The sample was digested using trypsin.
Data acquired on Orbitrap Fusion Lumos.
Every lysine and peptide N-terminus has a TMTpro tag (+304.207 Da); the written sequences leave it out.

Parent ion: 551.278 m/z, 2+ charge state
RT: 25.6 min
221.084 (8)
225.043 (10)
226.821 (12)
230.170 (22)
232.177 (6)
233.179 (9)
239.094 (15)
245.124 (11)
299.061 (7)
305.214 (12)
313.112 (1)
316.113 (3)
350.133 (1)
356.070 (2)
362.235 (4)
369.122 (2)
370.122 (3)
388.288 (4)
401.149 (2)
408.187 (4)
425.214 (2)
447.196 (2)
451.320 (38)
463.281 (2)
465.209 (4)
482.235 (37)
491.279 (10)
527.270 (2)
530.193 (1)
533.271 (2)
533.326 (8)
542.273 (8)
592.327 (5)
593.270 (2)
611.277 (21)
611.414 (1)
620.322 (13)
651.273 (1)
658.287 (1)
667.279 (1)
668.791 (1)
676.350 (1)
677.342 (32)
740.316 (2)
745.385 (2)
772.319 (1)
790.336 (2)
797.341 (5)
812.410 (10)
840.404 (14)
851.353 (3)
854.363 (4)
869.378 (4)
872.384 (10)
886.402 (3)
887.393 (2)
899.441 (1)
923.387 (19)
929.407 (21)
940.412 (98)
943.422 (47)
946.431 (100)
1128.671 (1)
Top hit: GEEGYSR (0.99)
Mods: only the fixed ones
Chemical formula: C40[13C]7H73N11[15N]2O17
Monoisotopic mass: 1100.5423 Da
Matched intensity: 29%
Bond coverage: 5 of 6
Explained peaks:
y2-NH3	245.124
cleaved tag	305.214
internal EEG	316.113
internal EGY	350.133
b1	362.235
y3-NH3	408.187
y3	425.214
a2	463.281
y4-NH3	465.209
y4	482.235
b2	491.279
precursor-H2O++	542.273
a3	592.327
y5-H2O	593.270
y5	611.277
b3	620.322
b4	677.342
y6	740.316
a5	812.410
b5	840.404